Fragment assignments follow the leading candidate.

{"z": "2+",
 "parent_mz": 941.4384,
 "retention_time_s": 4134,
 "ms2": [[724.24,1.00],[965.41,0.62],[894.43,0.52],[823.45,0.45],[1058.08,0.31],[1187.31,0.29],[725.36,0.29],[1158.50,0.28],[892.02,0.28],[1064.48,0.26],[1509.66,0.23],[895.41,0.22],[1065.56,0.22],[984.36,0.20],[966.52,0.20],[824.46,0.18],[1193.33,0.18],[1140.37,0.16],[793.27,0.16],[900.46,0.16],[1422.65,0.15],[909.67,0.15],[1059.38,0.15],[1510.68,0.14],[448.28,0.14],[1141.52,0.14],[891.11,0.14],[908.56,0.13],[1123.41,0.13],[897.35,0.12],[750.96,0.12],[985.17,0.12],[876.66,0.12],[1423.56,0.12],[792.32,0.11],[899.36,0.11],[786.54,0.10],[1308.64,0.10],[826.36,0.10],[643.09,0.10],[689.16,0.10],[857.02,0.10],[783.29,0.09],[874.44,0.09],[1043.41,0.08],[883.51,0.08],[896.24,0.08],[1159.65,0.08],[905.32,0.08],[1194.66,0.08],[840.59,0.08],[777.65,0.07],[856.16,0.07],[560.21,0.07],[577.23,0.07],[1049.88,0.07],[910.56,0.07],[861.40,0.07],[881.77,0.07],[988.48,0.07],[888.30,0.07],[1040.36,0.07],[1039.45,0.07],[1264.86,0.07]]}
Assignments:
ion	m/z
y3	448.28
y4-NH3	560.21
y4	577.23
b7	689.16
y5	724.24
y5 isotope	725.36
y6	823.45
y6 isotope	824.46
y15++	840.59
y7	894.43
y7 isotope	895.41
b9-H2O	899.36
y8	965.41
y8 isotope	966.52
b10	988.48
b11	1059.38
y9	1064.48
y9 isotope	1065.56
b12	1158.50
b12 isotope	1159.65
y11	1308.64
y12	1422.65
y12 isotope	1423.56
y13	1509.66
y13 isotope	1510.68
Putative peptide: AMGLSNDEVAAVFEDWK
Posterior probability: 0.99
PTMs: none | Formula: C83H124N20O28S | Precursor error: +0.4 ppm | Protein: 6-phosphogluconate dehydrogenase, decarboxylating (TCDM_00158, V5C2V4) | Residues: 207-223 | Protein's organism: Trypanosoma cruzi

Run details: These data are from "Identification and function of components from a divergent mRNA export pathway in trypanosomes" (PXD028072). In terms of species, the sample is from Trypanosoma cruzi Dm28c. Sample conditions: strain: Dm28c; genotype: wild type. Protein cleavage by trypsin. MS instrument: LTQ Orbitrap XL ETD. Fragment m/z values are accurate only to about 0.5.